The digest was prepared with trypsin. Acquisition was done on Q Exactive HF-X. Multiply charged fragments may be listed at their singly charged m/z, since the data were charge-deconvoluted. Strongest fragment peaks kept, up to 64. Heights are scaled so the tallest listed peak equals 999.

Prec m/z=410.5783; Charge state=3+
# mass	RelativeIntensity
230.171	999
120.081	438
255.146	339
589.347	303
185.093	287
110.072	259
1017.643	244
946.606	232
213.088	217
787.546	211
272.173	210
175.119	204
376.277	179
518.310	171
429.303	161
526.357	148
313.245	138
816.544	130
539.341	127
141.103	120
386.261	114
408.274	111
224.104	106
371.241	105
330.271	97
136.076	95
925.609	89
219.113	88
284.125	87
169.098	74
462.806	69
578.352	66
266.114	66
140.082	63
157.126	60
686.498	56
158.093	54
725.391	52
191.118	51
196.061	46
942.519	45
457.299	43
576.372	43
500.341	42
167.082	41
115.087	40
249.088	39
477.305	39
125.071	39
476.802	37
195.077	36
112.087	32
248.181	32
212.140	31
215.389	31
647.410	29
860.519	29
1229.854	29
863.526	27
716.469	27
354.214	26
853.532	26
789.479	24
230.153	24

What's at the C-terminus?
R = arginine.

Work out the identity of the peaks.
y1+ at 175.119 | y2+ at 272.173 | y3+ at 371.241 | y4+ at 518.310 | y5+ at 589.347 | y6+ at 946.606 | y7+ at 1017.643 | b2+ at 213.088 | b3+ at 284.125 | y1-NH3+ at 158.093 | y2-NH3+ at 255.146 | y3-NH3+ at 354.214 | b2-H2O+ at 195.077 | b3-H2O+ at 266.114 | a2+ at 185.093 | internal PA-CO at 141.103 | internal PA at 169.098 | internal AF-CO at 191.118 | internal AF at 219.113 | internal AK(tmt) at 429.303 | internal AK(tmt)A at 500.341 | internal PAK(tmt) at 526.357 | internal K(tmt)AF at 576.372 | internal AK(tmt)AF at 647.410 | R-NH3 immonium at 112.087 | F immonium at 120.081 | cleaved tag at 230.171

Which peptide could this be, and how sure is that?
DPAK(tmt)AFVPR
Match probability: 99%
Close rivals: none

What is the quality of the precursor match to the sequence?
The theoretical value, m/z 410.5783, yields a relative error of 0.0 ppm.

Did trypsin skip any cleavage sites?
The enzyme failed to cut after K4, giving a count of 1.